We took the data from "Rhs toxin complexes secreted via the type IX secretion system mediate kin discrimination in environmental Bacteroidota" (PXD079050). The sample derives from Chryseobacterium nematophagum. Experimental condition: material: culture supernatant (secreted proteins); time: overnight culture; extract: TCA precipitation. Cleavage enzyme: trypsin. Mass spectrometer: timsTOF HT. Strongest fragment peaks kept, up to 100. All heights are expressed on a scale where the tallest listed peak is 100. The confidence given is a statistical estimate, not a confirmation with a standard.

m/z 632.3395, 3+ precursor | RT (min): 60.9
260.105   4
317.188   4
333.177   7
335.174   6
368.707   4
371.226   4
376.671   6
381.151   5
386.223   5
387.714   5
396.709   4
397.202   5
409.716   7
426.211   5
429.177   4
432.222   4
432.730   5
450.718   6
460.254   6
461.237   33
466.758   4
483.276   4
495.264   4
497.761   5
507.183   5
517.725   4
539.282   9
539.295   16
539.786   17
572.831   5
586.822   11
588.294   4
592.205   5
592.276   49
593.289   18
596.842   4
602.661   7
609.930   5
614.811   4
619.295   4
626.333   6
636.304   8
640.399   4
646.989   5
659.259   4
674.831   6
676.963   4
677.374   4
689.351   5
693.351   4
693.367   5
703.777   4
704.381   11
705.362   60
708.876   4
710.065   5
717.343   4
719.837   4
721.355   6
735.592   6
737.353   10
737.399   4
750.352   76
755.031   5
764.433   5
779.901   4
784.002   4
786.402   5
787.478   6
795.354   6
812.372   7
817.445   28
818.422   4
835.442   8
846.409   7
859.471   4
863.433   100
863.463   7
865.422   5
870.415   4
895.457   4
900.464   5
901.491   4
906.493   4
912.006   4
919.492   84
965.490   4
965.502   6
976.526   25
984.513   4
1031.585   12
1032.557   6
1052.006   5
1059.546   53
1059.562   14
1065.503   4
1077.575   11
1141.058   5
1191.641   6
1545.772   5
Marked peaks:
* 333.177 = y3 +Q(deam)GK
* 461.237 = y5 +GA
* 592.276 = y6 +M
* 705.362 = y7 +L
* 919.492 = y9 +TL
* 460.254 = y9^2
* 1032.557 = y10 +I
* 636.304 = b7
* 750.352 = b8 +N
* 863.433 = b9 +L
* 432.222 = b9^2
* 976.526 = b10 +I
* 1077.575 = b11 +T
* 539.282 = b11^2
* 901.491 = y9-18
* 846.409 = b9-17
* 1059.562 = b11-18
* 586.822 = b12-18^2
* 708.876 = b14-18^2
* 737.399 = b15-18^2
* 835.442 = a9
* 626.333 = p-18^3
* 260.105 = int. MGA
* 381.151 = int. AHGD
First choice: AAAHGDINLITLLMGAQ(deam)GK (fairly high)
Modified residues: deamidation on Q17
Share of listed intensity explained: 53%
Backbone bonds with an ion: 9 of 18
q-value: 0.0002
Precursor neutral mass: 1893.997 Da